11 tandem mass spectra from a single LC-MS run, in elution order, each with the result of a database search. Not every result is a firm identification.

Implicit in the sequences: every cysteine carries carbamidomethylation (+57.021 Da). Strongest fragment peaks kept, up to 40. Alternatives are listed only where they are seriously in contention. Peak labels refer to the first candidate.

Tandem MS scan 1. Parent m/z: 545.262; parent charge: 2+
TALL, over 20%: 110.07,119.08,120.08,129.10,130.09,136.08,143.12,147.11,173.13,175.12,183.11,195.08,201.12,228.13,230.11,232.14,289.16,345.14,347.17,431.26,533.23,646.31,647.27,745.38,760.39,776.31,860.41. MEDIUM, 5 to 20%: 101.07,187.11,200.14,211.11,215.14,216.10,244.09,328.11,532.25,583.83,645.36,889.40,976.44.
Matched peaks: 175.12 = y1; 289.16 = y2; 532.25 = y4; 647.27 = y5; 776.31 = y6; 889.40 = y7; 976.44 = y8; 201.12 = b2; 183.11 = b2-H2O; 173.13 = a2; 101.07 = imm. Q
Peptide call: LSLEDQDNR
Match probability: 0.98
Explained intensity: 21%

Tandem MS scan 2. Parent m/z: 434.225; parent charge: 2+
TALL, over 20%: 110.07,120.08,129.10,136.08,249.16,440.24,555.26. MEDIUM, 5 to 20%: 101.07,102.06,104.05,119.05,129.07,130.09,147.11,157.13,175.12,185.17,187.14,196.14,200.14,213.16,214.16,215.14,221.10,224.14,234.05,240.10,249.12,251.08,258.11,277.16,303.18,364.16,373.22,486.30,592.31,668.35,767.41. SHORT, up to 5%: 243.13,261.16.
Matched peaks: nothing assigned
Peptide call: no reliable match

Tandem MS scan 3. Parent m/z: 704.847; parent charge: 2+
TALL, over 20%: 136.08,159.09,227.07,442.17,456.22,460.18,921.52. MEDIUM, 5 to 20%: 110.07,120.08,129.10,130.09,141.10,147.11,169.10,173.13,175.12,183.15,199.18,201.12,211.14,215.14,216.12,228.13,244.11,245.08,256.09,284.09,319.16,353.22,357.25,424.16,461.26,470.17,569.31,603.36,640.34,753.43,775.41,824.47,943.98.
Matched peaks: 147.11 = y1; 319.16 = y3; 456.22 = y4; 569.31 = y5; 640.34 = y6; 753.43 = y7; 824.47 = y8; 921.52 = y9; 461.26 = y9 2+; 245.08 = b2; 129.10 = y1-H2O; 130.09 = y1-NH3; 227.07 = b2-H2O; 284.09 = b3-H2O; 470.17 = b4-H2O; 141.10 = internal PA-CO; 169.10 = internal PA; 216.12 = internal GW-CO; 244.11 = internal GW; 353.22 = internal PALA; 603.36 = internal PALAIH; 110.07 = imm. H; 159.09 = imm. W
Peptide call: EDGWPALAIHGDK
Match probability: 0.99
Explained intensity: 65%

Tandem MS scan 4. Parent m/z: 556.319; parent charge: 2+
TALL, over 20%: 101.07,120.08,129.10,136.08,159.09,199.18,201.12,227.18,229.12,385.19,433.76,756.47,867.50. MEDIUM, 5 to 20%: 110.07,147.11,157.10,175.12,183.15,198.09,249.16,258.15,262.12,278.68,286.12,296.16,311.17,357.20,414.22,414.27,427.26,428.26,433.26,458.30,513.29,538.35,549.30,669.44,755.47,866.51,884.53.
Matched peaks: nothing assigned
Peptide call: not identified

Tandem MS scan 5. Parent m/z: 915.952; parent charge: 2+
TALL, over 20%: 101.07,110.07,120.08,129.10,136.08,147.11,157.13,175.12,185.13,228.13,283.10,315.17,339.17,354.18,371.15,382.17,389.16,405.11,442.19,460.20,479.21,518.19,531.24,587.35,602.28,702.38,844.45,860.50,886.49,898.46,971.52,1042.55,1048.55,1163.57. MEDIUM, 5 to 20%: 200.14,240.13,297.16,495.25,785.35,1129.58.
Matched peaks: nothing assigned
Peptide call: no peptide assigned

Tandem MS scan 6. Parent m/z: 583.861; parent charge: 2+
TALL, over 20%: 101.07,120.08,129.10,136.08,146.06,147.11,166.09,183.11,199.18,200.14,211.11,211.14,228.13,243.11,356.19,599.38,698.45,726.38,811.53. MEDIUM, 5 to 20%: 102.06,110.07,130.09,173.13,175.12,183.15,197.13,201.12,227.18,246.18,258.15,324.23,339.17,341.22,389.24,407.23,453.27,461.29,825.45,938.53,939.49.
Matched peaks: nothing assigned
Peptide call: none found

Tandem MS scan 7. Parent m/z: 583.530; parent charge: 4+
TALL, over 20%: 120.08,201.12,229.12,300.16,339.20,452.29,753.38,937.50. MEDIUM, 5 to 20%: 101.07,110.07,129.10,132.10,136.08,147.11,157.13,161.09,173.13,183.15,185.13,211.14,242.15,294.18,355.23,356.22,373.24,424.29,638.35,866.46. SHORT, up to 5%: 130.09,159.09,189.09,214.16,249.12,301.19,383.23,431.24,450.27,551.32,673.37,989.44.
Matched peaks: nothing assigned
Peptide call: unknown

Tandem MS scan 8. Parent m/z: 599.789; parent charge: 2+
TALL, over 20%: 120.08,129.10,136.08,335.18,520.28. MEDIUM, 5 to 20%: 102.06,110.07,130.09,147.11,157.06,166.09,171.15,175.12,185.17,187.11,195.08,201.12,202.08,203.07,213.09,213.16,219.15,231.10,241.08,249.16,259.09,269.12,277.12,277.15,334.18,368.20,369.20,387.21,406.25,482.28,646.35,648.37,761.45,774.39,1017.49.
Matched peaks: nothing assigned
Peptide call: no reliable match

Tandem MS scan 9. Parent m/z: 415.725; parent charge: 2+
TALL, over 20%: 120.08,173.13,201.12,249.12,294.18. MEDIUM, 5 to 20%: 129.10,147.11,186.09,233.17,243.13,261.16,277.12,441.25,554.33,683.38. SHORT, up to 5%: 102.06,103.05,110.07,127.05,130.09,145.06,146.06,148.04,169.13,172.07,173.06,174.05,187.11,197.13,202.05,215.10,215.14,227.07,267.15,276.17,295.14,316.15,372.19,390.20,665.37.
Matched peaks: 147.11 = y1; 261.16 = y2; 390.20 = y3; 441.25 = b4; 129.10 = y1-H2O; 130.09 = y1-NH3; 372.19 = y3-H2O; 102.06 = imm. E
Peptide call: LVMPENK
Match probability: 0.30

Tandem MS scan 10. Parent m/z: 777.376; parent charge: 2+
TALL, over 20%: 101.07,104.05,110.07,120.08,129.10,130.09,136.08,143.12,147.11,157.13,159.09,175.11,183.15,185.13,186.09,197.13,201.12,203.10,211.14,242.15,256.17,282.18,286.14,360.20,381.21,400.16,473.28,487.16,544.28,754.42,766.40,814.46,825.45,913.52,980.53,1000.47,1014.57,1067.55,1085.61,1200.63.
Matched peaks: nothing assigned
Peptide call: no confident match

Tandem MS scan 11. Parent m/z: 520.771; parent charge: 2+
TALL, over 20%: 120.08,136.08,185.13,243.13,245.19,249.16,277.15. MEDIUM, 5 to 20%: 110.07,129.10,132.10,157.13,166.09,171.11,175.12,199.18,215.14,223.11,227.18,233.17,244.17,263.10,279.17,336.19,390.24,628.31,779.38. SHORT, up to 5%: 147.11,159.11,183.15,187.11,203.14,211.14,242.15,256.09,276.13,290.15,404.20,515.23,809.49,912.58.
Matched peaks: nothing assigned
Peptide call: no peptide assigned

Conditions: The sample material stems from Saccharomyces cerevisiae. Recorded for this sample: material: affinity-purified protein complexes from cell lysate; medium: YPD rich medium; time: grown to OD600 1.0; extract: anti-FLAG or IgG bead affinity purification, on-bead trypsin digest. Proteins were cut into peptides with trypsin. Acquisition: HCD on Q Exactive HF.